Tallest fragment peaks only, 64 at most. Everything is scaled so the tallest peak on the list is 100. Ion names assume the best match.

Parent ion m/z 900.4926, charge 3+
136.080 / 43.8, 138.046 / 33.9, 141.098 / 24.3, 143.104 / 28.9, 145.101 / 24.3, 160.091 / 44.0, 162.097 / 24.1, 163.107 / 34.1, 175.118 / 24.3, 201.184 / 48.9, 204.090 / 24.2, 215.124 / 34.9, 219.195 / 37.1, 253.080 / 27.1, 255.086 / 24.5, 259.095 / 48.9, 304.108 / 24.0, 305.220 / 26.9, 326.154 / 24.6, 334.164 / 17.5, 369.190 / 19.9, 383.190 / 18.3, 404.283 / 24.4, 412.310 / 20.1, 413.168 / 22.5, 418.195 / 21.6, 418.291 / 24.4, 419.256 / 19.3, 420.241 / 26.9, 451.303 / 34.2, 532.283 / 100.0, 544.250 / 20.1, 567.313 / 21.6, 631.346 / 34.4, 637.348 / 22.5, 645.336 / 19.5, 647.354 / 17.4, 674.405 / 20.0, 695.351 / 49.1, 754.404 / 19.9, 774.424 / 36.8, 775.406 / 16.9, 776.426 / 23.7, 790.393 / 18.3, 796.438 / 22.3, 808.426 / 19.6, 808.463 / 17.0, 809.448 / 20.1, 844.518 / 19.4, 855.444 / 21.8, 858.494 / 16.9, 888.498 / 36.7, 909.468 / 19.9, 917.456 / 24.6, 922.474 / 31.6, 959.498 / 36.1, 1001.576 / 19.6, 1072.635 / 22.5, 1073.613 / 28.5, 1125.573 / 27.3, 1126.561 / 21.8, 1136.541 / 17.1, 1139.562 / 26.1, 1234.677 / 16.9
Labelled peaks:
532.283	y4
631.346	y5
175.118	y1
567.313	b2
808.463	b5
858.494	y7
1234.677	y10
Possible sequences:
1) [iTRAQ8plex]-FDGALNVDVTEFQTNLVPYPR	55%
2) [iTRAQ8plex]-FDGAINVDVTEFQTNLVPYPR	30%
These differ only by I and L, which have the same mass.
Precursor neutral mass: 2698.456 Da

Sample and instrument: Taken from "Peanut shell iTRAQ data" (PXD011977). The sample analysed here came from Arachis hypogaea. The sample: run type: fraction series; material: shell; extract: high-pH reversed-phase peptide fraction; itraq channels: mixed treatment conditions. The protease here was trypsin. Which instrument? TripleTOF 5600.